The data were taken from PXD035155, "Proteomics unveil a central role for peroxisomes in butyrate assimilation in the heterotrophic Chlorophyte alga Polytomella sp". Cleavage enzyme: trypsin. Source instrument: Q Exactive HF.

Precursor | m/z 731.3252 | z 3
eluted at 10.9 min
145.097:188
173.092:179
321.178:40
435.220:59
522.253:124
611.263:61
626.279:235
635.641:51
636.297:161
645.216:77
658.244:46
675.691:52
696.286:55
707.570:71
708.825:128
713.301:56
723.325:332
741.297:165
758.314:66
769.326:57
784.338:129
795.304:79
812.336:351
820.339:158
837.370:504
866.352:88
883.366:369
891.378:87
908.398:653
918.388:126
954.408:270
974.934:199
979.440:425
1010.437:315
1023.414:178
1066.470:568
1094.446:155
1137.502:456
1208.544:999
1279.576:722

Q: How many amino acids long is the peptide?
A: 23 residues.

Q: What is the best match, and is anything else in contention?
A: TAANSMEAHAAASAANSNSNSSK
Certainty: 99%
Alternatives: none found

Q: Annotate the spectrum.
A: 1208.544 [y13+]; 1279.576 [y14+]; 908.398 [y9+]; 1066.470 [y11+]; 837.370 [y8+]; 1137.502 [y12+]; 979.440 [y10+]; 723.325 [y7+]; 1010.437 [y21++]; 974.934 [y20++]; 145.097 [a2+]; 173.092 [b2+]; 1023.414 [b22++]; 636.297 [y6+]; 820.339 [y8-NH3+]; 708.825 [y15++]; 522.253 [y5+]; 891.378 [y9-NH3+]; 758.314 [b8-H2O+]; 435.220 [y4+]; 321.178 [y3+]

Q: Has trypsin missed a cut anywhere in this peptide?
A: No missed sites.

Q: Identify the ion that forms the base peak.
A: m/z: 1208.544 | Ion: y13+ | Description: the last 13 residues (AASAANSNSNSSK), charge 1+

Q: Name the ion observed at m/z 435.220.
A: m/z 435.220 is due to y4+, that is, the last 4 residues (NSSK), charge 1+.

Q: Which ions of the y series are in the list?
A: y3, y4, y5, y6, y7, y8, y9, y10, y11, y12, y13, y14, y15, y20 and y21.